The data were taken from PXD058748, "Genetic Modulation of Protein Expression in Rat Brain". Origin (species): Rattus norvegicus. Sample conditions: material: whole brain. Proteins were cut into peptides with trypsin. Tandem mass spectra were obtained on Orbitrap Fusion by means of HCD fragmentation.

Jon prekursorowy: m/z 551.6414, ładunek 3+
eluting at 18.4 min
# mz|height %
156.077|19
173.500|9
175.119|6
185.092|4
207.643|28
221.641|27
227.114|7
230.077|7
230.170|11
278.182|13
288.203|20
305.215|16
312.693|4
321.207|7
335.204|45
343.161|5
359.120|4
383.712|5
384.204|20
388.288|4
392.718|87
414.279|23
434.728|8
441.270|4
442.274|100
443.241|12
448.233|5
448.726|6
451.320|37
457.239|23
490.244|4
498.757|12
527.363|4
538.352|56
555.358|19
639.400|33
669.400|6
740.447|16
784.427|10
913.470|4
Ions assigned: {"451.320": "y1", "538.352": "y2", "639.400": "y3", "740.447": "y4", "442.274": "b1", "221.641": "b1^2", "555.358": "b2", "278.182": "b2^2", "669.400": "b3", "335.204": "b3^2", "784.427": "b4", "392.718": "b4^2", "913.470": "b5", "457.239": "b5^2", "383.712": "b4-H2O^2", "384.204": "b4-NH3^2", "448.233": "b5-H2O^2", "448.726": "b5-NH3^2", "498.757": "b6-H2O^2", "414.279": "a1", "527.363": "a2", "230.077": "int. ND", "343.161": "int. LND", "359.120": "int. NDE", "305.215": "cleaved tag"}
Top candidate: [TMTpro]-HLNDETTSK[TMTpro] - 99%
Mods: a TMTpro tag on the N-terminus and a TMTpro tag on K9
Molecular formula: C58[13C]14H119N15[15N]4O24
Monoisotopic mass: 1651.9026 Da
Share of listed intensity explained: 80%
Bond coverage: 8 of 8
Protein: Fam49b protein (Cyrib, B2GUZ9)
Location: 309-317
Taxon: Rattus norvegicus
Neutral mass: 1651.902 Da